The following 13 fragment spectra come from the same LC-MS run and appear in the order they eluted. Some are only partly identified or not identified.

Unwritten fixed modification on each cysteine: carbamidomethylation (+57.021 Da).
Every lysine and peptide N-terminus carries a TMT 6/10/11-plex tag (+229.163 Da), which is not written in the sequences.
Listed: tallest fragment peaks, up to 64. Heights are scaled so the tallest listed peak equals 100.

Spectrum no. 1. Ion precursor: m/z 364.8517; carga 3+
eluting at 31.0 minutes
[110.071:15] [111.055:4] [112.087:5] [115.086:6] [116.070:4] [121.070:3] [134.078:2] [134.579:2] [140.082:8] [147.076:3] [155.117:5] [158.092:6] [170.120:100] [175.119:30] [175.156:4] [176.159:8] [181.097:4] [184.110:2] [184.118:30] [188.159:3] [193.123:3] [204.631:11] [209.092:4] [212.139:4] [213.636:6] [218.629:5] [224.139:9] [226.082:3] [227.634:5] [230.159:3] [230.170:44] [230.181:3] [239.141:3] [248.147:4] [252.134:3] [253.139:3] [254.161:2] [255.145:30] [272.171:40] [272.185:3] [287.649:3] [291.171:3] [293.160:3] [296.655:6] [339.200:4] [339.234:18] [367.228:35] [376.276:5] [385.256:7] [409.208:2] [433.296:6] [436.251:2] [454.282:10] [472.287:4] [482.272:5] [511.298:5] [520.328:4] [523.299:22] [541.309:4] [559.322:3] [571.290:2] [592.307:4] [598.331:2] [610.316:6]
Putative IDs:
1) HS[+79.9663]SSLPR - 0.80
2) HSS[+79.9663]SLPR - 0.20
The site of the modification is ambiguous.
Measured neutral mass: 1091.533 Da
Interpreted peaks, assuming the first: 175.119 y1 | 272.171 y2 | 385.256 y3 | 472.287 y4 | 559.322 y5 | 367.228 b1 | 184.118 b1(2+) | 158.092 y1-NH3 | 254.161 y2-H2O | 255.145 y2-NH3 | 541.309 y5-H2O | 436.251 b2-H3PO4 | 218.629 b2-H3PO4(2+) | 610.316 b4-H3PO4 | 339.234 a1 | 110.071 H immonium | 112.087 R-NH3 immonium | 230.170 intact tag

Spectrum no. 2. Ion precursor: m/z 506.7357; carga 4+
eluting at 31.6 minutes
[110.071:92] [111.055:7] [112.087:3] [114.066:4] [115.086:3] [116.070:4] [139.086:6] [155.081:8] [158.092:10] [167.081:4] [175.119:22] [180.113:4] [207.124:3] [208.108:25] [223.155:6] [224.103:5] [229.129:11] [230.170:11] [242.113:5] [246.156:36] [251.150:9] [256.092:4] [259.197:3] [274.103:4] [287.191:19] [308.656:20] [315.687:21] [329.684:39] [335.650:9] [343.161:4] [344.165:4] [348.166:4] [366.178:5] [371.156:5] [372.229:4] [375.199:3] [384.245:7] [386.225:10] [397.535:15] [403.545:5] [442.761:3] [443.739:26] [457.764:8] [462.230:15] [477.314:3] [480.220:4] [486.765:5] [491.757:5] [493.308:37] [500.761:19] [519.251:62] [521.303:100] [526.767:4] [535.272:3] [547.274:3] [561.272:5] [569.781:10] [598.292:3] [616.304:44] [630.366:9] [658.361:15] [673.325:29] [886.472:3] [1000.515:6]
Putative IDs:
1) GPHHLDNSS[+79.9663]PGPGSEAR - 0.50
2) GPHHLDNS[+79.9663]SPGPGSEAR - 0.50
The site of the modification is ambiguous.
Measured neutral mass: 2022.914 Da
Interpreted peaks, assuming the first: 175.119 y1 | 246.156 y2 | 375.199 y3 | 462.230 y4 | 519.251 y5 | 616.304 y6 | 308.656 y6(2+) | 673.325 y7 | 287.191 b1 | 384.245 b2 | 521.303 b3 | 658.361 b4 | 329.684 b4(2+) | 386.225 b5(2+) | 886.472 b6 | 443.739 b6(2+) | 1000.515 b7 | 500.761 b7(2+) | 158.092 y1-NH3 | 229.129 y2-NH3 | 598.292 y6-H2O | 491.757 b7-H2O(2+) | 535.272 b8-H2O(2+) | 259.197 a1 | 493.308 a3 | 630.366 a4 | 155.081 int PG | 223.155 int HL-CO | 224.103 int PGS-H2O | 242.113 int PGS | 251.150 int HL | 256.092 int GSE-H2O | 274.103 int GSE | 343.161 int LDN | 366.178 int HLD | 371.156 int PGSE | 480.220 int HLDN | 110.071 H immonium | 112.087 R-NH3 immonium | 230.170 intact tag

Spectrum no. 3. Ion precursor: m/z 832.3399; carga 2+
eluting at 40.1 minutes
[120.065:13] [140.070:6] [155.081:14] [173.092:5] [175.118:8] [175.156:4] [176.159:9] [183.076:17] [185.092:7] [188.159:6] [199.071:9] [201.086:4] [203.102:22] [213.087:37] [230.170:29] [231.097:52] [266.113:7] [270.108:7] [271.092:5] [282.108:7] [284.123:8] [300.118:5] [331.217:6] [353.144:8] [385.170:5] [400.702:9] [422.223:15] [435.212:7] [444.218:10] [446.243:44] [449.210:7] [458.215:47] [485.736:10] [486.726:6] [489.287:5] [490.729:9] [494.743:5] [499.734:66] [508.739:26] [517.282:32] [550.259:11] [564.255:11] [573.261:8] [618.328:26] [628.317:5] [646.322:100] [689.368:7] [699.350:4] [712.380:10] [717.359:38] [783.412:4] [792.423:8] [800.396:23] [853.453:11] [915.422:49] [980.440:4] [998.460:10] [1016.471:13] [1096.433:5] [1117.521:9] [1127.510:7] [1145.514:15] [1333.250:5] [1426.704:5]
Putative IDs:
1) TDAEAT[+79.9663]DTEATET - 0.99
Precursor error: -3.6 ppm
Backbone bonds with an ion: 6 of 12
Measured neutral mass: 1662.665 Da
Interpreted peaks: 120.065 y1 | 331.217 b1 | 446.243 b2 | 517.282 b3 | 646.322 b4 | 717.359 b5 | 231.097 y2-H2O | 628.317 b4-H2O | 699.350 b5-H2O | 800.396 b6-H3PO4 | 915.422 b7-H3PO4 | 1016.471 b8-H3PO4 | 1096.433 b8-H2O | 1145.514 b9-H3PO4 | 489.287 a3 | 618.328 a4 | 689.368 a5 | 155.081 int AT-H2O | 173.092 int AT | 183.076 int AE-H2O | 201.086 int AE | 230.170 intact tag

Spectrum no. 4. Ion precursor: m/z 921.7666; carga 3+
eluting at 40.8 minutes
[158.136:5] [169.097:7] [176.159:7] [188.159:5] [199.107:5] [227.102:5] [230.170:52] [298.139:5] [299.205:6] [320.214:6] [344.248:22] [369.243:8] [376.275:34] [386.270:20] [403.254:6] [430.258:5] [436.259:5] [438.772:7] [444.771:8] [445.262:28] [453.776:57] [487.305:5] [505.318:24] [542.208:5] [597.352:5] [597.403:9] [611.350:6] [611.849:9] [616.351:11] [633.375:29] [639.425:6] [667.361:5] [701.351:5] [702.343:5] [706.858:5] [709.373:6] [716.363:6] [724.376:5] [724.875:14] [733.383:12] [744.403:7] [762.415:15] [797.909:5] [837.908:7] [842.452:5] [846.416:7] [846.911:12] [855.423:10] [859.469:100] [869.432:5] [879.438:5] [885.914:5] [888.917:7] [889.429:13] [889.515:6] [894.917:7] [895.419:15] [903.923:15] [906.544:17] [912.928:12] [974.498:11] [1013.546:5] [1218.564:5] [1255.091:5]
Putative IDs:
1) RPRPST[+79.9663]PAEEDEDDPEQEK - 0.60
2) RPRPS[+79.9663]TPAEEDEDDPEQEK - 0.35
The site of the modification is ambiguous.
Measured neutral mass: 2762.278 Da
Interpreted peaks, assuming the first: 376.275 y1 | 505.318 y2 | 633.375 y3 | 762.415 y4 | 859.469 y5 | 974.498 y6 | 1218.564 y8 | 386.270 b1 | 639.425 b3 | 320.214 b3(2+) | 487.305 y2-H2O | 616.351 y3-NH3 | 744.403 y4-H2O | 842.452 y5-NH3 | 403.254 b5-H2O(2+) | 906.544 b6-H3PO4 | 453.776 b6-H3PO4(2+) | 724.376 b11-H3PO4(2+) | 846.416 b13-H3PO4(2+) | 903.923 b14-H3PO4(2+) | 169.097 int PA | 199.107 int PE-CO | 227.102 int PE | 298.139 int PAE | 542.208 int PAEED | 230.170 intact tag | 846.911 b13-H3PO4(2+) isotope

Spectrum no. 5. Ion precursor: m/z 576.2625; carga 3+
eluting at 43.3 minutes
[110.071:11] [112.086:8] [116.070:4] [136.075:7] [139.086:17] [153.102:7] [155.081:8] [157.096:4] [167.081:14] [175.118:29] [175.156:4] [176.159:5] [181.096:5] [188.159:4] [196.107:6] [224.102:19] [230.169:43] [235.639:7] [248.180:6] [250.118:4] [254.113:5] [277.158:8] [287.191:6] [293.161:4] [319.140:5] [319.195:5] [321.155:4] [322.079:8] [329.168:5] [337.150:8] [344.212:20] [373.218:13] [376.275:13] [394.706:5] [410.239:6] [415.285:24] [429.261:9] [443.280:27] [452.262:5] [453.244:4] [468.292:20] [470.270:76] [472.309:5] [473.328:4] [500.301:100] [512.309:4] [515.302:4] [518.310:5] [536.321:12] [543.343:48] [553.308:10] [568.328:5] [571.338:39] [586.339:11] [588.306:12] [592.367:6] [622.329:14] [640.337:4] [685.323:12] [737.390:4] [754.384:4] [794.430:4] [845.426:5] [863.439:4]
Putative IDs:
1) GGVGAPGS[+79.9663]PST[+79.9663]PPTR - 0.95
Precursor error: -2.0 ppm
Backbone bonds with an ion: 8 of 14
Measured neutral mass: 1725.766 Da
Interpreted peaks: 175.118 y1 | 373.218 y3 | 470.270 y4 | 235.639 y4(2+) | 287.191 b1 | 344.212 b2 | 443.280 b3 | 500.301 b4 | 571.338 b5 | 452.262 y4-H2O | 453.244 y4-NH3 | 553.308 y5-H3PO4 | 277.158 y5-H3PO4(2+) | 640.337 y6-H3PO4 | 737.390 y7-H3PO4 | 794.430 b8-H3PO4 | 415.285 a3 | 472.309 a4 | 543.343 a5 | 155.081 int PG | 157.096 int GV | 322.079 int PGS[+79.9663] | 112.086 R-NH3 immonium | 230.169 intact tag

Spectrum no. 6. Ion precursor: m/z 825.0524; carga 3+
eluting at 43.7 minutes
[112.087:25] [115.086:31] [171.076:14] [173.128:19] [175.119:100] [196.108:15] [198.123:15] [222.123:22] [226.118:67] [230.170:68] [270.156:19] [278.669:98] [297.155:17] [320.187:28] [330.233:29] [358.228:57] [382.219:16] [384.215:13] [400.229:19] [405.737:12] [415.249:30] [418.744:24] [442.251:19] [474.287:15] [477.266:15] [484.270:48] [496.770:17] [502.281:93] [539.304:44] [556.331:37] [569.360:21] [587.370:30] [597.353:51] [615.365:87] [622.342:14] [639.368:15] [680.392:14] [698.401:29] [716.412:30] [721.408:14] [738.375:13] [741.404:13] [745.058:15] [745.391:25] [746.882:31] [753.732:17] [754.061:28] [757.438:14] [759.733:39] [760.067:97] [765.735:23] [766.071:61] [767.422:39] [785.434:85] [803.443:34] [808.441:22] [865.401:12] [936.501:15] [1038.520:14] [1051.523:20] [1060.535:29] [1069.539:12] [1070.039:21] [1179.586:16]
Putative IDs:
1) QGSITS[+79.9663]PQANEQSVT[+79.9663]PQRR - 0.95
Precursor error: -0.3 ppm
Backbone bonds with an ion: 7 of 18
Measured neutral mass: 2472.135 Da
Interpreted peaks: 175.119 y1 | 556.331 y4 | 278.669 y4(2+) | 358.228 b1 | 415.249 b2 | 502.281 b3 | 615.365 b4 | 716.412 b5 | 442.251 y3-NH3 | 539.304 y4-NH3 | 270.156 y4-NH3(2+) | 639.368 y5-H3PO4 | 320.187 y5-H3PO4(2+) | 477.266 y8-H3PO4(2+) | 746.882 y13-H3PO4(2+) | 484.270 b3-H2O | 597.353 b4-H2O | 698.401 b5-H2O | 785.434 b6-H3PO4 | 865.401 b6-H2O | 330.233 a1 | 474.287 a3 | 587.370 a4 | 198.123 int PQ-CO | 226.118 int PQ | 297.155 int PQA | 382.219 int PQR | 112.087 R-NH3 immonium | 230.170 intact tag

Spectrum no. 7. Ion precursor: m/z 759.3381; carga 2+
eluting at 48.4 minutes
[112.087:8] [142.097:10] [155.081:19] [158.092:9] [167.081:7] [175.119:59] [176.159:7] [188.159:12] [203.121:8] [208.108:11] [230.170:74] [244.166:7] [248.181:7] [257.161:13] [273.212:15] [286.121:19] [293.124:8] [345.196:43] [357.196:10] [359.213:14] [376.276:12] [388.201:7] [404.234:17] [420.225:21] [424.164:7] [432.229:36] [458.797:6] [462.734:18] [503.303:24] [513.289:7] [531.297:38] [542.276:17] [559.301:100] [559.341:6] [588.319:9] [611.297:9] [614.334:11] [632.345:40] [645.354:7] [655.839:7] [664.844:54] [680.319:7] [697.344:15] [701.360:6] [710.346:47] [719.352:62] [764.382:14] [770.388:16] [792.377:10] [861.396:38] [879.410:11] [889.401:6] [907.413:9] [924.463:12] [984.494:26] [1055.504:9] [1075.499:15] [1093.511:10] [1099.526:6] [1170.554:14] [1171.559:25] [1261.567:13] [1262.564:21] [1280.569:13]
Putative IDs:
1) DSVTCS[+79.9663]PGMVR - 0.99
Precursor error: -0.1 ppm
Backbone bonds with an ion: 7 of 10
Measured neutral mass: 1516.662 Da
Interpreted peaks: 175.119 y1 | 559.301 y5 | 345.196 b1 | 432.229 b2 | 531.297 b3 | 632.345 b4 | 792.377 b5 | 158.092 y1-NH3 | 257.161 y2-NH3 | 388.201 y3-NH3 | 542.276 y5-NH3 | 889.401 y8-H3PO4 | 1075.499 y10-H3PO4 | 513.289 b3-H2O | 614.334 b4-H2O | 861.396 b6-H3PO4 | 404.234 a2 | 503.303 a3 | 764.382 a5 | 710.346 precursor-H3PO4(2+) | 155.081 int PG | 286.121 int PGM | 112.087 R-NH3 immonium | 230.170 intact tag

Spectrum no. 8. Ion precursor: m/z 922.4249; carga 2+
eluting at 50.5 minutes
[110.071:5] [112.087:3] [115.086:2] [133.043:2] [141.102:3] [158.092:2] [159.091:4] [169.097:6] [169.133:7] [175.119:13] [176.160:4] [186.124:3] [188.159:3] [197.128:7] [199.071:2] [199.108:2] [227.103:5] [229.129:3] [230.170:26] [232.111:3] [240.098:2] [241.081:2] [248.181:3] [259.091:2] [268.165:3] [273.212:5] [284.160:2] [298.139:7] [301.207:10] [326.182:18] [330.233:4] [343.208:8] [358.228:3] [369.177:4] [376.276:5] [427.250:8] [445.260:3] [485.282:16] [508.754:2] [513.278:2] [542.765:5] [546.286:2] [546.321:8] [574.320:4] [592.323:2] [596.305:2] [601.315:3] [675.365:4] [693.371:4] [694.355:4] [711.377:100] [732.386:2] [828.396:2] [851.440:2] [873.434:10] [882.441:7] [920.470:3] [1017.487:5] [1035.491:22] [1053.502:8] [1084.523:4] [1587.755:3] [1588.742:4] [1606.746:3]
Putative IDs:
1) AGSFTGTS[+79.9663]DPEAAPAR - 0.90
2) AGSFTGT[+79.9663]SDPEAAPAR - 0.05
The site of the modification is ambiguous.
Precursor error: +0.0 ppm
Backbone bonds with an ion: 10 of 15
Measured neutral mass: 1842.835 Da
Interpreted peaks, assuming the first: 175.119 y1 | 343.208 y3 | 485.282 y5 | 711.377 y7 | 301.207 b1 | 358.228 b2 | 445.260 b3 | 592.323 b4 | 693.371 b5 | 851.440 b7 | 158.092 y1-NH3 | 229.129 y2-NH3 | 326.182 y3-NH3 | 694.355 y7-NH3 | 1053.502 y11-H3PO4 | 427.250 b3-H2O | 574.320 b4-H2O | 675.365 b5-H2O | 732.386 b6-H2O | 920.470 b8-H3PO4 | 1035.491 b9-H3PO4 | 273.212 a1 | 330.233 a2 | 873.434 precursor-H3PO4(2+) | 141.102 int AP-CO | 169.097 int AP | 199.108 int PE-CO | 227.103 int PE | 298.139 int PEA | 369.177 int PEAA | 112.087 R-NH3 immonium | 230.170 intact tag

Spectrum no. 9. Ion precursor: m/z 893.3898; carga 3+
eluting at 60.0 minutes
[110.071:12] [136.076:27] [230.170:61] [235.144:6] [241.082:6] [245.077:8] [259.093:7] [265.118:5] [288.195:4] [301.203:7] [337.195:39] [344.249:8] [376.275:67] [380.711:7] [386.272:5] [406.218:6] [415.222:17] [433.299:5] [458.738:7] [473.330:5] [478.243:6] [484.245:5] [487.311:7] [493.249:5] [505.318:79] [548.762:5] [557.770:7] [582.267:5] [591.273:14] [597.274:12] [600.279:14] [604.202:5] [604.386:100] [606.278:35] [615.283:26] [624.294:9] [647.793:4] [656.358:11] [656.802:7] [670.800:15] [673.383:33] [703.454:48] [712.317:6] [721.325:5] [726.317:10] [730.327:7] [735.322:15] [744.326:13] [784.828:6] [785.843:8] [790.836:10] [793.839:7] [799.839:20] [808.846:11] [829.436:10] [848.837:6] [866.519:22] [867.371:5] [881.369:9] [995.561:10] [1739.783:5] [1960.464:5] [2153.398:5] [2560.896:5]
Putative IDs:
1) RTADSS[+79.9663]SS[+79.9663]EDEEEYVVEK - 0.80
2) RTADSS[+79.9663]S[+79.9663]SEDEEEYVVEK - 0.05
3) RTADSSS[+79.9663]S[+79.9663]EDEEEYVVEK - 0.05
The site of the modification is ambiguous.
Measured neutral mass: 2677.148 Da
Interpreted peaks, assuming the first: 376.275 y1 | 505.318 y2 | 604.386 y3 | 703.454 y4 | 866.519 y5 | 995.561 y6 | 386.272 b1 | 673.383 b4 | 337.195 b4(2+) | 380.711 b5(2+) | 487.311 y2-H2O | 867.371 y12-H2O(2+) | 656.358 b4-NH3 | 829.436 b6-H3PO4 | 415.222 b6-H3PO4(2+) | 458.738 b7-H3PO4(2+) | 241.082 int EE-H2O | 245.077 int ED | 259.093 int EE | 136.076 Y immonium | 230.170 intact tag

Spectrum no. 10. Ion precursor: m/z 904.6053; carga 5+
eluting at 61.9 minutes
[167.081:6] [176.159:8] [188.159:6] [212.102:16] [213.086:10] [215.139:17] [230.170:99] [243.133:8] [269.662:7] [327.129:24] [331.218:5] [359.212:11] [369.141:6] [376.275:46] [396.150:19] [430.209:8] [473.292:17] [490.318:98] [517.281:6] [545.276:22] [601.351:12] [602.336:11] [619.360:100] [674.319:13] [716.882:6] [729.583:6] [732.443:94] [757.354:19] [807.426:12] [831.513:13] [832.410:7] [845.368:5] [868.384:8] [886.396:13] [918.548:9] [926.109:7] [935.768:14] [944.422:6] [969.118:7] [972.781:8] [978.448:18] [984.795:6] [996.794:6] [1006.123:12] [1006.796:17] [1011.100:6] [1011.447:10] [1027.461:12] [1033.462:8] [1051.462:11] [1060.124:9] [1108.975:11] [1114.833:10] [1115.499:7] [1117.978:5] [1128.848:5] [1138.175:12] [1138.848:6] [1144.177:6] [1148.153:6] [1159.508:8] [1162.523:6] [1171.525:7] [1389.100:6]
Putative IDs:
1) EGEET[+79.9663]EGS[+79.9663]EEDDKENDKTEEM[+15.9949]PNDSVLENK - 0.35
2) EGEET[+79.9663]EGSEEDDKENDKT[+79.9663]EEM[+15.9949]PNDSVLENK - 0.30
3) EGEETEGS[+79.9663]EEDDKENDKT[+79.9663]EEM[+15.9949]PNDSVLENK - 0.20
The site of the modification is ambiguous.
Measured neutral mass: 4517.990 Da
Interpreted peaks, assuming the first: 376.275 y1 | 490.318 y2 | 619.360 y3 | 732.443 y4 | 831.513 y5 | 918.548 y6 | 359.212 b1 | 545.276 b3 | 674.319 b4 | 473.292 y2-NH3 | 601.351 y3-H2O | 602.336 y3-NH3 | 757.354 b5-H3PO4 | 886.396 b6-H3PO4 | 331.218 a1 | 212.102 int PN | 215.139 int LE-CO | 243.133 int LE | 327.129 int PND | 230.170 intact tag

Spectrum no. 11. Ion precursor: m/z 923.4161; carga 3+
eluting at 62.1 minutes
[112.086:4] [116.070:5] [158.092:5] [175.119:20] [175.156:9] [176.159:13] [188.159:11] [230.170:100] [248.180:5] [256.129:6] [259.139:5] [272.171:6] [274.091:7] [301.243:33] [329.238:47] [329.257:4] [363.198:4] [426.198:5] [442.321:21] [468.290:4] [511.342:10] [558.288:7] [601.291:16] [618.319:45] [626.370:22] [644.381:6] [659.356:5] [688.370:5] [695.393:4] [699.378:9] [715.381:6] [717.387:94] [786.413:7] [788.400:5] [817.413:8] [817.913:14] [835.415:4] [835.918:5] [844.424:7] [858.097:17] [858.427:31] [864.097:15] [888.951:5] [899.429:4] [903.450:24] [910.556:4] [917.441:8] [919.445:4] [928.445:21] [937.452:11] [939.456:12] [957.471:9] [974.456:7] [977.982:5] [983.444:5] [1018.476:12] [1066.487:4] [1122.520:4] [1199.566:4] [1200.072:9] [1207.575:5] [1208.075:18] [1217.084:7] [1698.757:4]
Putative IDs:
1) VLS[+79.9663]DS[+79.9663]EDEEKDADVPGTSTR - 0.99
Precursor error: +0.8 ppm
Backbone bonds with an ion: 10 of 19
Measured neutral mass: 2767.226 Da
Interpreted peaks: 175.119 y1 | 363.198 y3 | 618.319 y6 | 717.387 y7 | 903.450 y9 | 1018.476 y10 | 688.370 y11(2+) | 817.413 y13(2+) | 329.238 b1 | 442.321 b2 | 158.092 y1-NH3 | 259.139 y2-NH3 | 601.291 y6-NH3 | 699.378 y7-H2O | 511.342 b3-H3PO4 | 626.370 b4-H3PO4 | 301.243 a1 | 256.129 int PGT | 659.356 int KDAD | 112.086 R-NH3 immonium | 230.170 intact tag | 817.913 y13(2+) isotope

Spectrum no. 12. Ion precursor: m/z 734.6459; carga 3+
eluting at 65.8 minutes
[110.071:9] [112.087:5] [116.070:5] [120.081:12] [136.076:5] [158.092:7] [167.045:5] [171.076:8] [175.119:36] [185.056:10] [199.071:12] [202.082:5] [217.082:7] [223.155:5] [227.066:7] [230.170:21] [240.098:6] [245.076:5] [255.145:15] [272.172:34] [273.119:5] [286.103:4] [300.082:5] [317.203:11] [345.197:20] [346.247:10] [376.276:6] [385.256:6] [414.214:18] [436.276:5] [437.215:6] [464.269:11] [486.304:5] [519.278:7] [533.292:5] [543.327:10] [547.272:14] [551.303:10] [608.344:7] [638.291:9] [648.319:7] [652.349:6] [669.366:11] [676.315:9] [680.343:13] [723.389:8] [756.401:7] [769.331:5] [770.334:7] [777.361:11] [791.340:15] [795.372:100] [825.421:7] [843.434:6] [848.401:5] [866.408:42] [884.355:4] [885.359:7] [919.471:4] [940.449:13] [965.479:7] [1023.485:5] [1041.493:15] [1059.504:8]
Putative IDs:
1) SFSEDAVT[+79.9663]DSSGS[+79.9663]GTLPR - 0.65
2) SFSEDAVT[+79.9663]DSS[+79.9663]GSGTLPR - 0.20
3) SFSEDAVTDS[+79.9663]SGS[+79.9663]GTLPR - 0.05
The site of the modification is ambiguous.
Measured neutral mass: 2200.916 Da
Interpreted peaks, assuming the first: 175.119 y1 | 272.172 y2 | 385.256 y3 | 486.304 y4 | 543.327 y5 | 317.203 b1 | 464.269 b2 | 551.303 b3 | 680.343 b4 | 795.372 b5 | 866.408 b6 | 965.479 b7 | 158.092 y1-NH3 | 255.145 y2-NH3 | 669.366 y7-H3PO4 | 756.401 y8-H3PO4 | 843.434 y9-H3PO4 | 533.292 b3-H2O | 777.361 b5-H2O | 848.401 b6-H2O | 436.276 a2 | 652.349 a4 | 199.071 int SE-H2O | 217.082 int SE | 227.066 int ED-H2O | 245.076 int ED | 112.087 R-NH3 immonium | 120.081 F immonium | 230.170 intact tag

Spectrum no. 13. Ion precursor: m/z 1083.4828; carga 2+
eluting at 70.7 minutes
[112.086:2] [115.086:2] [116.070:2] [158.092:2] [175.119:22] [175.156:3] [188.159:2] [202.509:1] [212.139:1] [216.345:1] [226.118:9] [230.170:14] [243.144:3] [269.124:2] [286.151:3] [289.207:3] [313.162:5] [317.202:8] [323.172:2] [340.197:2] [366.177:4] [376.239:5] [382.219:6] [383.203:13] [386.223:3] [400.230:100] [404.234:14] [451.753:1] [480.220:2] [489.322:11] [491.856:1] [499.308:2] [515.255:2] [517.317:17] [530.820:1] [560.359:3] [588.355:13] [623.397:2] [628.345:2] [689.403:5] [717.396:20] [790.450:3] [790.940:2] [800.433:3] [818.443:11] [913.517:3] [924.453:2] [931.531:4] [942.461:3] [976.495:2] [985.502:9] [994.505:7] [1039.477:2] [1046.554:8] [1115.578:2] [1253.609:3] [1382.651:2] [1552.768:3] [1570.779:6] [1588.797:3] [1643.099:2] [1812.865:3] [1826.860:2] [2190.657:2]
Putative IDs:
1) SSLAETLDS[+79.9663]TGS[+79.9663]LDPQR - 0.45
2) SSLAETLDS[+79.9663]T[+79.9663]GSLDPQR - 0.45
3) SSLAETLDST[+79.9663]GS[+79.9663]LDPQR - 0.10
The site of the modification is ambiguous.
Measured neutral mass: 2164.951 Da
Interpreted peaks, assuming the first: 175.119 y1 | 400.230 y3 | 515.255 y4 | 628.345 y5 | 317.202 b1 | 404.234 b2 | 517.317 b3 | 588.355 b4 | 717.396 b5 | 818.443 b6 | 931.531 b7 | 1046.554 b8 | 158.092 y1-NH3 | 286.151 y2-NH3 | 382.219 y3-H2O | 383.203 y3-NH3 | 386.223 b2-H2O | 499.308 b3-H2O | 800.433 b6-H2O | 913.517 b7-H2O | 1115.578 b9-H3PO4 | 289.207 a1 | 376.239 a2 | 489.322 a3 | 560.359 a4 | 689.403 a5 | 790.450 a6 | 226.118 int PQ | 112.086 R-NH3 immonium | 230.170 intact tag

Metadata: The sample was sourced from Homo sapiens. Conditions of this sample: material: biliary tract cancer cells; strain: KKU-100; time: 30 min; extract: Fe(III)-IMAC phosphopeptide enrichment. Proteins were digested with trypsin. These spectra were measured on Q Exactive.